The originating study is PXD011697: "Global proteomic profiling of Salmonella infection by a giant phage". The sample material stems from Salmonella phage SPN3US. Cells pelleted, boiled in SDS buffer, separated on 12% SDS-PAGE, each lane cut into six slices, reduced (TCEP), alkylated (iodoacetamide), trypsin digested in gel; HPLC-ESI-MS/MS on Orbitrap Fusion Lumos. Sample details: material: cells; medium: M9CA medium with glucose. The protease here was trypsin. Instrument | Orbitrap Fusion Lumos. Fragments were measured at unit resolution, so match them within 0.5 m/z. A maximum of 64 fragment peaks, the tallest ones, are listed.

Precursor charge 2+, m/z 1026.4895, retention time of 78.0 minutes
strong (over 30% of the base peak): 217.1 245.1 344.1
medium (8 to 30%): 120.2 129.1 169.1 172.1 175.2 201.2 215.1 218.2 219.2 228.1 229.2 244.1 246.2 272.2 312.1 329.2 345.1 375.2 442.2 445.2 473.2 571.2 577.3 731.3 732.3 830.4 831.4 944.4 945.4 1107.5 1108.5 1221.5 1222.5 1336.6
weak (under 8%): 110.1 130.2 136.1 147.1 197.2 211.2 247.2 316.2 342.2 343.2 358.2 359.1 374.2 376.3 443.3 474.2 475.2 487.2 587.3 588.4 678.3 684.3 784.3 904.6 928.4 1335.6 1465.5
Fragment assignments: 175.2 [y1], 272.2 [y2], 329.2 [y3], 442.2 [y4], 571.2 [y5], 731.3 [y6], 830.4 [y7], 944.4 [y8], 473.2 [y8^2], 1107.5 [y9], 1221.5 [y10], 1335.6 [y11], 904.6 [y15^2], 245.1 [b2], 342.2 [b3], 1108.5 [b9], 1222.5 [b10], 312.1 [y3-NH3], 928.4 [b8-NH3], 217.1 [a2], 120.2 [immonium F], 136.1 [immonium Y], 443.3 [y4 iso1], 732.3 [y6 iso1]
Peptide matches:
- MIPFVENNYNVC[+57.0215]ELGPR (confidence 99%)
PTMs: carbamidomethylation on C12
Calculated monoisotopic mass: 2050.9605 Da
Mass error: +1.9 ppm
Matched intensity: 55%
Backbone bonds with an ion: 13 of 16
Observed mass: 2050.964 Da
Stretches of unproven order: M1-I2, F4-E6